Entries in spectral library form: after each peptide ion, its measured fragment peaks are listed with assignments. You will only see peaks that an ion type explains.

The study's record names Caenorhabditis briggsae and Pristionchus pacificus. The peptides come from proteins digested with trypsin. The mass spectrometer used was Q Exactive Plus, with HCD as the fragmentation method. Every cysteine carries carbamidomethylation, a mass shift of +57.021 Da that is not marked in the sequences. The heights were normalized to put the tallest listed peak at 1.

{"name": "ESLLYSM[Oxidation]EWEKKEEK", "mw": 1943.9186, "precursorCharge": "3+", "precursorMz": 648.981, "mz": [136.076, 147.113, 173.129, 189.087, 199.072, 199.181, 201.124, 217.082, 227.176, 249.160, 258.145, 276.155, 277.155, 312.156, 330.166, 425.240, 533.288, 626.799, 638.315, 661.306, 661.390, 661.809, 670.314, 719.847, 742.841, 743.341, 751.846, 776.389, 799.383, 799.888, 808.388, 832.931, 864.930, 908.445, 976.510], "rel": [0.23, 0.06, 0.03, 0.08, 0.13, 0.08, 0.03, 0.09, 0.03, 0.36, 0.04, 0.08, 0.19, 0.20, 0.08, 0.10, 0.04, 0.07, 0.11, 0.03, 0.03, 0.03, 0.55, 0.26, 0.09, 0.09, 1.00, 0.09, 0.03, 0.04, 0.36, 0.04, 0.11, 0.05, 0.05], "assignment": ["immonium Y", "y(1)", "internal SL-CO", "a(2)", "b(2)-H2O", "internal LL-CO", "internal SL", "b(2)", "internal LL", "internal LY-CO", "y(2)-H2O", "y(2)", "internal LY", "b(3)-H2O", "b(3)", "b(4)-H2O", "y(4)", "y(9)++", "y(10)-CH4SO++", "y(10)-H2O++", "y(5)", "y(10)-H2O++ iso1", "y(10)++", "y(11)-CH4SO++", "y(11)-H2O++", "y(11)-H2O++ iso1", "y(11)++", "y(12)-CH4SO++", "y(12)-H2O++", "y(12)-H2O++ iso1", "y(12)++", "y(13)-CH4SO++", "y(13)++", "y(14)++", "y(7)"]}
P(correct): 0.99

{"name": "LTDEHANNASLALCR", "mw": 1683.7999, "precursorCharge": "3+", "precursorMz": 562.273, "mz": [157.134, 173.129, 175.119, 185.129, 187.144, 201.123, 215.139, 335.150, 382.133, 439.195, 439.690, 448.234, 483.717, 518.232, 519.274, 613.805, 632.355, 719.387, 727.336, 735.844, 786.364, 895.396, 966.433, 967.436, 1018.503, 1035.452, 1053.469, 1089.550], "rel": [0.09, 0.23, 0.23, 0.10, 0.22, 0.32, 0.17, 0.15, 0.10, 0.07, 0.12, 0.29, 0.12, 0.14, 1.00, 0.07, 0.67, 0.84, 0.10, 0.20, 0.21, 0.16, 0.09, 0.09, 0.07, 0.19, 0.14, 0.07], "assignment": ["internal LA-CO", "internal SL-CO", "y(1)", "internal LA", "a(2)", "internal SL", "b(2)", "y(2)", "internal DEH", "b(8)-H2O++", "b(8)-NH3++", "y(3)", "b(9)++", "b(10)-H2O++", "y(4)", "y(11)++", "y(5)", "y(6)", "y(13)-NH3++", "y(13)++", "y(14)++", "b(8)", "b(9)", "b(9) iso1", "y(9)", "b(10)-H2O", "b(10)", "y(10)"]}
P(correct): 0.99

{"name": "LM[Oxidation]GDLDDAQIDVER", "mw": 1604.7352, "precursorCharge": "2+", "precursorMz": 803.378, "mz": [175.120, 197.129, 205.065, 261.127, 304.163, 318.148, 320.092, 369.177, 403.229, 415.168, 433.175, 482.261, 518.259, 546.260, 597.289, 631.343, 661.290, 712.316, 714.832, 738.328, 742.377, 746.837, 758.301, 759.403, 771.376, 830.439, 945.465, 975.415, 1042.485, 1060.491, 1173.575, 1288.603, 1345.625], "rel": [0.16, 0.14, 0.07, 0.41, 0.15, 0.08, 0.09, 0.07, 0.18, 0.03, 0.26, 0.06, 0.34, 0.05, 0.04, 0.19, 0.07, 0.03, 0.07, 0.04, 0.03, 0.13, 0.03, 0.16, 0.35, 0.27, 0.33, 0.04, 0.03, 0.50, 0.22, 0.10, 1.00], "assignment": ["y(1)", "b(2)-CH4SO", "internal M[Oxidation]G", "b(2)", "y(2)", "b(3)", "internal M[Oxidation]GD", "b(4)-CH4SO", "y(3)", "b(4)-H2O", "b(4)", "b(5)-CH4SO", "y(4)", "b(5)", "b(6)-CH4SO", "y(5)", "b(6)", "b(7)-CH4SO", "y(13)-CH4SO++", "y(13)-NH3++", "y(6)-NH3", "y(13)++", "b(7)-H2O", "y(6)", "p-CH4SO++", "y(7)", "y(8)", "b(9)", "y(9)-H2O", "y(9)", "y(10)", "y(11)", "y(12)"]}
P(correct): 0.99

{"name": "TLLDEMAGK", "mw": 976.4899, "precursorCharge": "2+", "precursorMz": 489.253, "mz": [74.061, 84.045, 84.082, 86.097, 102.055, 104.053, 129.103, 130.086, 147.113, 186.125, 187.144, 199.181, 201.123, 204.134, 215.139, 227.175, 229.119, 275.171, 358.160, 406.210, 535.253, 650.281, 763.366], "rel": [0.10, 0.04, 0.07, 0.54, 0.04, 0.02, 0.10, 0.04, 0.07, 0.02, 1.00, 0.06, 0.03, 0.04, 0.39, 0.04, 0.03, 0.05, 0.02, 0.05, 0.05, 0.19, 0.60], "assignment": ["a(1)", "immonium E-H2O", "immonium K-NH3", "immonium L/I", "immonium E", "immonium M", "y(1)-H2O", "y(1)-NH3", "y(1)", "y(2)-H2O", "a(2)", "internal LL-CO", "internal LD-CO", "y(2)", "b(2)", "internal LL", "internal LD", "y(3)", "internal LDE", "y(4)", "y(5)", "y(6)", "y(7)"]}
P(correct): 0.99